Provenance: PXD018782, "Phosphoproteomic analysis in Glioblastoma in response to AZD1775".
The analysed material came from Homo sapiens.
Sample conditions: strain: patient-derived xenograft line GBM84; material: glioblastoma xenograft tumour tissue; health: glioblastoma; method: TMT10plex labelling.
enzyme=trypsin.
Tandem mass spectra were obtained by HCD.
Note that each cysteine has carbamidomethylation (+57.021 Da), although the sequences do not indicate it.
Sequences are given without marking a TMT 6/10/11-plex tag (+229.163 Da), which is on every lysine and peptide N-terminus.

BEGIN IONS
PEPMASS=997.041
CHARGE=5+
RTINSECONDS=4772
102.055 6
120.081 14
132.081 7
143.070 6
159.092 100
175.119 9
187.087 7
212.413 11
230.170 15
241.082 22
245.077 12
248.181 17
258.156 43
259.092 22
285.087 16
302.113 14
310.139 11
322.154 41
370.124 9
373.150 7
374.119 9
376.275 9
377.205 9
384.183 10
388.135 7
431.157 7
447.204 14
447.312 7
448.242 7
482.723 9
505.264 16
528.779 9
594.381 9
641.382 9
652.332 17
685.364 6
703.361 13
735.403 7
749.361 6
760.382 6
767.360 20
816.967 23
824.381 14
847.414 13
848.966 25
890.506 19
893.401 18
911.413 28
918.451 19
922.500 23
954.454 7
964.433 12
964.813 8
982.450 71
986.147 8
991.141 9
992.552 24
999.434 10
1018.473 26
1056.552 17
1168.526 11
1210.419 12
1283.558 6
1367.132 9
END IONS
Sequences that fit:
- M(+15.99)AGFDGSAWDEEEEEPPDHQYY(+79.97)NDFPGKEPPLGGVVDM(+15.99)R	low
- M(+15.99)AGFDGSAWDEEEEEPPDHQY(+79.97)YNDFPGKEPPLGGVVDM(+15.99)R	low
Protein's organism: Homo sapiens; Neutral mass: 4980.169 Da
Peak annotations under the best match: {"102.055": "Imm-E", "120.081": "Imm-F", "159.092": "Imm-W", "175.119": "y1", "230.170": "cleaved tag", "241.082": "int(EE-18)", "245.077": "int(DE)", "258.156": "y2-64", "259.092": "int(EE)", "302.113": "int(WD)", "310.139": "int(PPD)", "322.154": "y2", "370.124": "int(EEE-18)", "373.150": "int(AWD)", "374.119": "int(DEE)", "377.205": "b1", "388.135": "int(EEE)", "431.157": "int(WDE)", "448.242": "b2", "505.264": "b3", "528.779": "y10^2", "641.382": "int(PGKE)", "652.332": "b4", "685.364": "y7-64", "703.361": "b5-64", "749.361": "y7", "760.382": "b6-64", "767.360": "b5", "816.967": "y14-64^2", "824.381": "b6", "847.414": "b7-64", "848.966": "y14^2", "890.506": "y15-64^2", "893.401": "b7-18", "911.413": "b7", "918.451": "b8-64", "922.500": "y15^2", "954.454": "a8", "964.433": "b8-18", "982.450": "b8", "992.552": "y10-64", "1018.473": "y24^3", "1056.552": "y10", "1168.526": "b9", "1283.558": "b10"}